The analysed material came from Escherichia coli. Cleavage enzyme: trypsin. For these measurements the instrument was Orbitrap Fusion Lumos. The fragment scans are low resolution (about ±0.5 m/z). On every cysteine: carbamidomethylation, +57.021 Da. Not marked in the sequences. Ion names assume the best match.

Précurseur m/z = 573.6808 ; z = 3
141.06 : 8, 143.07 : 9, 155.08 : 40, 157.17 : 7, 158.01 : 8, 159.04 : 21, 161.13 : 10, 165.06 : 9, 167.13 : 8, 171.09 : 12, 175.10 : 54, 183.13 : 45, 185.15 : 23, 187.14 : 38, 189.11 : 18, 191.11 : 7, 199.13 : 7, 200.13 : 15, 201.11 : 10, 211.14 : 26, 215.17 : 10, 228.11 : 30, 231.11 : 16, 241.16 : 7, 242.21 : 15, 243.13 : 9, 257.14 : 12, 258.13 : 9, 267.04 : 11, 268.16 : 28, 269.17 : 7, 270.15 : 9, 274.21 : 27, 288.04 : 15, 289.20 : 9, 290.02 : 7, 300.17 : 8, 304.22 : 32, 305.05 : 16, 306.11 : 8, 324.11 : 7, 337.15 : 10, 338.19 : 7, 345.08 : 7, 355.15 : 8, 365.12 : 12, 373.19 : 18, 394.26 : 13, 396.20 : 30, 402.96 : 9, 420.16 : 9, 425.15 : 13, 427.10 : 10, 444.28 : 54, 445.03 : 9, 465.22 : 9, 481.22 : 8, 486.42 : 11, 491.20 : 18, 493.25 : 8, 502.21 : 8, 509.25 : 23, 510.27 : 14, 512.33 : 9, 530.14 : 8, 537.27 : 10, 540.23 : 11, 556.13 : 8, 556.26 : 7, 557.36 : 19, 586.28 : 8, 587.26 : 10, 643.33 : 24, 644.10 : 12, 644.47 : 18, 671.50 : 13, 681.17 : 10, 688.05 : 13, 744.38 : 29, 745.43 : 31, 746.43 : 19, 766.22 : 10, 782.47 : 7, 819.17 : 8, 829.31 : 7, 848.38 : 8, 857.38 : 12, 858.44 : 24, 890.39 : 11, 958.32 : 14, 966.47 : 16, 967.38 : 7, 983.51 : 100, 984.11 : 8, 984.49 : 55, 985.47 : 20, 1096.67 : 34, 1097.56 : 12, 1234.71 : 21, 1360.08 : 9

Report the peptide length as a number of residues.
Residue count: 16.

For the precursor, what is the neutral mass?
The neutral mass is 1718.021 Da, from (m/z − 1.00728) × 3.

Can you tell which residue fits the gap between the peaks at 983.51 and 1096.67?
The gap equals 113.16 and corresponds to leucine or isoleucine (L/I), which has a residue mass of 113.08.

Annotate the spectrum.
175.10 = y1 +R, 274.21 = y2 +V, 373.19 = y3 +V, 187.14 = y3(2+), 444.28 = y4 +A, 557.36 = y5 +I, 671.50 = y6 +N, 983.51 = y9 +PSQ, 1096.67 = y10 +L, 228.11 = b2 +LN, 157.17 = y1-H2O, 158.01 = y1-NH3, 257.14 = y2-NH3, 782.47 = y7-NH3, 211.14 = b2-NH3, 365.12 = b4-NH3, 200.13 = a2, 1097.56 = y10 isotope

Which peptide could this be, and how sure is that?
* LNPGLKLPSQNIAVVR	99%

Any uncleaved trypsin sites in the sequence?
missed=1; after K6.